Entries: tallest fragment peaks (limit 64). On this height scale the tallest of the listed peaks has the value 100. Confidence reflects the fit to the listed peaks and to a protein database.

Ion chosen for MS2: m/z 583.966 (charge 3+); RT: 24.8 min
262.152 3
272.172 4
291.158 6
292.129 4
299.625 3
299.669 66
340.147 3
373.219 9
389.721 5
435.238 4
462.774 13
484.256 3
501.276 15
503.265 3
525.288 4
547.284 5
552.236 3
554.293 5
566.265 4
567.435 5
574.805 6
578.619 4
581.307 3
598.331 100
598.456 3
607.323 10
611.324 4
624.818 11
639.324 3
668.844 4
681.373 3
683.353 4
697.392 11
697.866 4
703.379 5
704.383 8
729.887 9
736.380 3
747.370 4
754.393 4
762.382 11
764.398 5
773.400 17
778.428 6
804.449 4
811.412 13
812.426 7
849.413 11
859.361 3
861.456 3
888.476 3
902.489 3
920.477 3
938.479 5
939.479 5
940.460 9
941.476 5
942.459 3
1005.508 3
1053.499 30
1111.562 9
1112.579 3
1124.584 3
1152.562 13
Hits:
- GFSPLHGLEDVPQTPR [highly likely, 90%]
Modifications: none; Chemical formula: C78H120N22O24; Backbone bonds with an ion: 12 of 15; Source protein: Acylase (HNV28_23865, A0A7Y4MU75); Location: 527-542
Explained peaks: 272.172 y(2) | 291.158 y(5)-NH3++ | 292.129 b(3) | 299.669 y(5)++ | 373.219 y(3) | 484.256 b(5)-H2O | 501.276 y(4) | 547.284 y(10)-H2O++ | 581.307 y(5)-NH3 | 598.331 y(5) | 624.818 y(11)++ | 639.324 b(6) | 681.373 y(12)++ | 697.392 y(6) | 729.887 y(13)++ | 764.398 y(14)-H2O++ | 773.400 y(14)++ | 812.426 y(7) | 938.479 b(9) | 939.479 b(9) 13C | 941.476 y(8) | 1053.499 b(10) | 1111.562 y(10) | 1152.562 b(11)

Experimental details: Source organism: Myxococcus xanthus. Conditions of this sample: material: cells; treatment: biotin 100 µM and cephalexin 35 µg/ml; time: 4 h; medium: 1% CTT liquid medium; extract: streptavidin enrichment of biotinylated proteins, on-bead tryptic digest. Enzyme: trypsin. Instrument: Orbitrap Exploris 480 (fragmentation by HCD).